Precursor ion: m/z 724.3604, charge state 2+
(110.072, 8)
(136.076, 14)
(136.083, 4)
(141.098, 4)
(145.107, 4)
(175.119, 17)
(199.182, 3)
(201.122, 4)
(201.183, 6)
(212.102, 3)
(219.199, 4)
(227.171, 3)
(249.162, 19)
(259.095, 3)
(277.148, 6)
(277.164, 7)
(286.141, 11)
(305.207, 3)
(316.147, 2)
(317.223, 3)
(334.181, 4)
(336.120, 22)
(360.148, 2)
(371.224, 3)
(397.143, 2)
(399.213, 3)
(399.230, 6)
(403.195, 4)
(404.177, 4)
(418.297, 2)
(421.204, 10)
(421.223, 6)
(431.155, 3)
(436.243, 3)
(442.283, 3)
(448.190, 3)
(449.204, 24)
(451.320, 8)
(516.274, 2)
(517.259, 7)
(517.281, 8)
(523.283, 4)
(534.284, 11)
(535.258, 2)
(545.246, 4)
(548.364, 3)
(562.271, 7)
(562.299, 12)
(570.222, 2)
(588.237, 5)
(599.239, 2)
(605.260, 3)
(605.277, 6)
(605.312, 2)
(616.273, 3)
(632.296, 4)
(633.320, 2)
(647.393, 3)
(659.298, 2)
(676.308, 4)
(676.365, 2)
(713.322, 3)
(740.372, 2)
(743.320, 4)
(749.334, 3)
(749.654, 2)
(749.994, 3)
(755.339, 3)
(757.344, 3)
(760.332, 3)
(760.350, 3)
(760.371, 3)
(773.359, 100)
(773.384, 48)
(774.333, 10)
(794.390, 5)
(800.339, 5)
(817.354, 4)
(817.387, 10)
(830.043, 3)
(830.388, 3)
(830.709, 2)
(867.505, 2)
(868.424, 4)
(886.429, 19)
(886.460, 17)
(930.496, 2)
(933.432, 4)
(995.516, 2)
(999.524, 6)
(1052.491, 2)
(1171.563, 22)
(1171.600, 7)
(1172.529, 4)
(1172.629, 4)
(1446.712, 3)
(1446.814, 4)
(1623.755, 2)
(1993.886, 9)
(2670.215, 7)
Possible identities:
1. IYGDIIPAPMSDR, probability 0.99
Mods: none | Mass error: -7.9 ppm | Source protein: Succinate-semialdehyde dehydrogenase (Ahy_A07g035935, A0A445CEU3) | Measured neutral mass: 1446.706 Da
Interpreted peaks: Y immonium 136.076 | y1 175.119 | a2 249.162 | int GDI 286.141 | b3 334.181 | int YGD 336.120 | y3-NH3 360.148 | b4 449.204 | y5-NH3 588.237 | y5 605.277 | y12-NH3²⁺ 659.298 | y6 676.308 | y7-H2O 755.339 | y7 773.359 | y8-H2O 868.424 | y8 886.460 | y9 999.524 | y11 1171.563

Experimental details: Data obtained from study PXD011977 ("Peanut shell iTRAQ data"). The sample comes from Arachis hypogaea. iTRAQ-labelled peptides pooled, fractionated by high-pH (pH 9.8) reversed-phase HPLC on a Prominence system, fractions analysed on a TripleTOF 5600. Proteins were cut into peptides with trypsin. The instrument was TripleTOF 5600.